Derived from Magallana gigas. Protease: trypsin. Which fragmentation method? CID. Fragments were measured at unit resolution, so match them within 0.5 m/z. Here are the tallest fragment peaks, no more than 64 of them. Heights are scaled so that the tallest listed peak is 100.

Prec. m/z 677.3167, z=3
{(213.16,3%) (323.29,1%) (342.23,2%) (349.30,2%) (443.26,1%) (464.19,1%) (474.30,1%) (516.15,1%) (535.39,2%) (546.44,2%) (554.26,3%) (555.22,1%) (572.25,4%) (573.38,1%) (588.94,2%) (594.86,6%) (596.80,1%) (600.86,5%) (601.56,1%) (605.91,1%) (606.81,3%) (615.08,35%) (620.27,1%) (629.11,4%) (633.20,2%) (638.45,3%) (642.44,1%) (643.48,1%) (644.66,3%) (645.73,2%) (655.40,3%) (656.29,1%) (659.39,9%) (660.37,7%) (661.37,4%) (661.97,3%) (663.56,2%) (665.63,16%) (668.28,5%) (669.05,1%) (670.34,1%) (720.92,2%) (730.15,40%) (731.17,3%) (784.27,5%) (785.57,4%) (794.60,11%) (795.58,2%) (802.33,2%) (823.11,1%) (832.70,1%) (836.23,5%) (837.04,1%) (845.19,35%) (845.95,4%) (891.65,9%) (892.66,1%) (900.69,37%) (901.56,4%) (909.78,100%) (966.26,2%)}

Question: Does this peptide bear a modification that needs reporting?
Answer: No, nothing to report.

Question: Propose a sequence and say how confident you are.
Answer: VIETETEPTHTEQADSSR
Estimated confidence: firm, 99%

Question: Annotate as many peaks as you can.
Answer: 909.78 y16(2+), 730.15 y13(2+), 615.08 y11(2+), 845.19 y15(2+), 794.60 y14(2+), 572.25 b5, 554.26 b5-H2O, 213.16 b2, 655.40 b6-H2O, 966.26 y17(2+), 802.33 b7, 349.30 y3, 573.38 b5 13C, 656.29 b6-H2O 13C, 555.22 b5-H2O 13C

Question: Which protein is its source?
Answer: Hydrocephalus-inducing-like protein (CGI_10023182, K1QL99), residues 3913 to 3930; it is shared, with other genes numbering 4.

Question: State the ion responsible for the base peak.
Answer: For m/z 909.78, the assignment is y16(2+): the last 16 residues (ETETEPTHTEQADSSR), charge 2+.

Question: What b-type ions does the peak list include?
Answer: b2, b5 and b7.